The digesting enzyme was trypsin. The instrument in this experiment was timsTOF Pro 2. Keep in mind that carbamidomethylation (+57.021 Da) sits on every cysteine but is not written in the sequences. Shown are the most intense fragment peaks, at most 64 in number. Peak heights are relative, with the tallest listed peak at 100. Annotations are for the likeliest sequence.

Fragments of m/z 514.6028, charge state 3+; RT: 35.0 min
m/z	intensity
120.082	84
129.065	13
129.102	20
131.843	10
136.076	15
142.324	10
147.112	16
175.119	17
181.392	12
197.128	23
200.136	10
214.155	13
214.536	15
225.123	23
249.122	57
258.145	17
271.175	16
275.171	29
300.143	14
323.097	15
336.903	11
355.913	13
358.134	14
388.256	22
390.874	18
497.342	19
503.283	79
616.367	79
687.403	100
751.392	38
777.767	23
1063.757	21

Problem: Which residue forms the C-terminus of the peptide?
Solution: Residue: lysine (K).

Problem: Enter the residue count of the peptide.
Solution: 13 amino acid residues.

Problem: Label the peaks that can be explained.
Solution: 147.112 -> y1 | 275.171 -> y2 | 388.256 -> y3 | 503.283 -> y4 | 616.367 -> y5 | 687.403 -> y6 | 129.102 -> y1-18 | 258.145 -> y2-17 | 225.123 -> b2-17 | 214.155 -> a2 | 358.134 -> int. QDN

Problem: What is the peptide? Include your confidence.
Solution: QLQDNQQALDLQK - 99%

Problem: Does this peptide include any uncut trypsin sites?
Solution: Zero missed sites.

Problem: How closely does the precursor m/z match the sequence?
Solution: m/z (calc) = 514.6021; error = +1.3 ppm.

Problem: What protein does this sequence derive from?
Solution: Trichocyst matrix protein (GSPATT00038084001, A0CFS6), residues 275 to 287 (not unique: other genes encoding it, 3).